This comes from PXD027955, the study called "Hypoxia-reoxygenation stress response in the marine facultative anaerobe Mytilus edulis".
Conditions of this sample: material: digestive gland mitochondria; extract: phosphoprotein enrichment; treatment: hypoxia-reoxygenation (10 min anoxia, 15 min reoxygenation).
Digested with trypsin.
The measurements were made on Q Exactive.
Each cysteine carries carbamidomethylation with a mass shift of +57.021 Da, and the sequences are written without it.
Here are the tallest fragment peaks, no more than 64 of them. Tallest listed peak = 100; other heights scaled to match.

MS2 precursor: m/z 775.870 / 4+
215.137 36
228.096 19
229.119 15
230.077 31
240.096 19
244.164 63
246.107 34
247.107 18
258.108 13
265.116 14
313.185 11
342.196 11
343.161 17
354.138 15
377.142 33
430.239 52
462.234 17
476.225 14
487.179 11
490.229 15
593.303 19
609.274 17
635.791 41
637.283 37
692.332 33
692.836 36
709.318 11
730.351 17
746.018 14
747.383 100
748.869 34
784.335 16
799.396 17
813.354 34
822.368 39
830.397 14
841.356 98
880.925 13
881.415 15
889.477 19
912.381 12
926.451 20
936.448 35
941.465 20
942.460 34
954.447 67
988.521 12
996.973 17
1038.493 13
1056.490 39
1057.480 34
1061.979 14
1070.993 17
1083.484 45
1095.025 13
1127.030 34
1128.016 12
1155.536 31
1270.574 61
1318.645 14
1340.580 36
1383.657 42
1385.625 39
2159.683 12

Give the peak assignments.
215.137: internal TL, 240.096: internal EQ-H2O, 244.164: y(2), 247.107: internal YT-H2O, 258.108: internal EQ, 265.116: internal YT, 354.138: b(3), 430.239: y(3), 635.791: y(11)^2+, 692.332: y(12)^2+, 692.836: y(12)^2+ iso1, 730.351: y(6)-NH3, 747.383: y(6), 748.869: y(13)^2+, 784.335: b(6), 799.396: y(14)^2+, 841.356: b(7), 880.925: y(15)^2+, 926.451: a(8), 936.448: y(16)-H2O^2+, 941.465: y(8), 954.447: b(8), 1056.490: y(9), 1083.484: b(9), 1155.536: y(10), 1270.574: y(11), 1340.580: b(11), 1383.657: y(12)

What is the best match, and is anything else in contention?
#1 DTHPWFGIEQEYTLLDVDGHPYGWPK | very strong, 98%

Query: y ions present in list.
y2, y3, y6, y8, y9, y10, y11, y12, y13, y14 and y15.